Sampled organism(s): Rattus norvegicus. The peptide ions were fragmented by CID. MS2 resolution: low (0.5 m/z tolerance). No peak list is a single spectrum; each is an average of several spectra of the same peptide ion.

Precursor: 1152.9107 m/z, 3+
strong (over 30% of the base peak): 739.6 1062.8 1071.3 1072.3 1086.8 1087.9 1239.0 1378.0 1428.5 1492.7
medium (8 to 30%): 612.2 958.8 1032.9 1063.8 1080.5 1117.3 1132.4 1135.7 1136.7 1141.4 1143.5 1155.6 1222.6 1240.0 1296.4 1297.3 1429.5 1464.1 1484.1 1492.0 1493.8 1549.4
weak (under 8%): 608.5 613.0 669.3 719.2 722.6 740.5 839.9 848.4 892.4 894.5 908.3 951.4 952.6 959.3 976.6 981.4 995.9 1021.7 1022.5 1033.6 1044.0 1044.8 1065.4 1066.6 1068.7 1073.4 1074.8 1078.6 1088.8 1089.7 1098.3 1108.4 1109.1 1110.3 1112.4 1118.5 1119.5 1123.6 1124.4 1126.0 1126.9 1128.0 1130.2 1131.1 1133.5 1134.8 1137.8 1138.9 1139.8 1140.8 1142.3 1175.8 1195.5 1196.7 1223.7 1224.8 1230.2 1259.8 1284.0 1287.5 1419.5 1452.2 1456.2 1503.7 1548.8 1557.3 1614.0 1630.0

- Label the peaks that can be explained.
  1066.6 [y10] | 1222.6 [y11 +R] | 612.2 [y11²⁺] | 958.8 [y17²⁺] | 1239.0 [y23²⁺] | 1296.4 [y24²⁺ +D] | 1378.0 [y25²⁺ +Y] | 1464.1 [y27²⁺ +AT] | 1492.7 [y28²⁺ +G] | 981.4 [b9] | 894.5 [y8-H2O] | 1135.7 [y21-H2O²⁺] | 848.4 [b8-H2O] | 1428.5 [b14 or y26²⁺] | 1223.7 [y11 M+1]

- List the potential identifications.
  {"SLC[Carbamidomethyl]IGATYDSTDSGITHQIVDRPGQQTPIIGR": "almost certain"}

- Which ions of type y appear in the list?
  y10, y11, y17, y23, y24, y25, y27 and y28.

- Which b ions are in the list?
  b9.

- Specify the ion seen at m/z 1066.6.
  Peak m/z 1066.6 -> y10: the last 10 residues (PGQQTPIIGR), charge 1+.

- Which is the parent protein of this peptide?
  Pescadillo homolog (Pes1, Q3B8N8), residues 358 to 389.